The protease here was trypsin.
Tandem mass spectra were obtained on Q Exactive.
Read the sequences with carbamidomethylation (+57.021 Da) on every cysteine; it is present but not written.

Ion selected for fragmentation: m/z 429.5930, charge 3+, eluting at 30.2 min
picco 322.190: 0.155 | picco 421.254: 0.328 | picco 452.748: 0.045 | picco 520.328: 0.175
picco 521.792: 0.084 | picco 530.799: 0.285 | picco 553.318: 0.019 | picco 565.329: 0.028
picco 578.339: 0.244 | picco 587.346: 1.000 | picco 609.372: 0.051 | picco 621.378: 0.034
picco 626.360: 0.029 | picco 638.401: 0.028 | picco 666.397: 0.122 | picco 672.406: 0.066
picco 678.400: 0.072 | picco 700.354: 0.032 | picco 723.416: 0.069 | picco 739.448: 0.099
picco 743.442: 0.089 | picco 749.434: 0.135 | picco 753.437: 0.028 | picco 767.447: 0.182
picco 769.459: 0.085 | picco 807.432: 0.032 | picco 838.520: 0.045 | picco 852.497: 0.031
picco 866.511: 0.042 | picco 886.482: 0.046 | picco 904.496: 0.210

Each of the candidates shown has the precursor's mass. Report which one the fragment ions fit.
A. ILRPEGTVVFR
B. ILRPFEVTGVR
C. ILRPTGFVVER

Best fit: A
Tally of matched b and y ions: 14 for A, 5 for B and 6 for C.

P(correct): 99%
Fragment annotation: y(2) = 322.190, y(3) = 421.254, y(4) = 520.328, y(5) = 621.378, y(6) = 678.400, y(7) = 807.432, y(8) = 904.496, y(8)^2+ = 452.748, y(9)^2+ = 530.799, y(10)^2+ = 587.346, b(5) = 609.372, b(6) = 666.397, b(7) = 767.447, b(8) = 866.511, y(8)-H2O = 886.482, y(9)-H2O^2+ = 521.792, y(10)-H2O^2+ = 578.339, b(7)-H2O = 749.434, a(6) = 638.401, a(7) = 739.448, a(8) = 838.520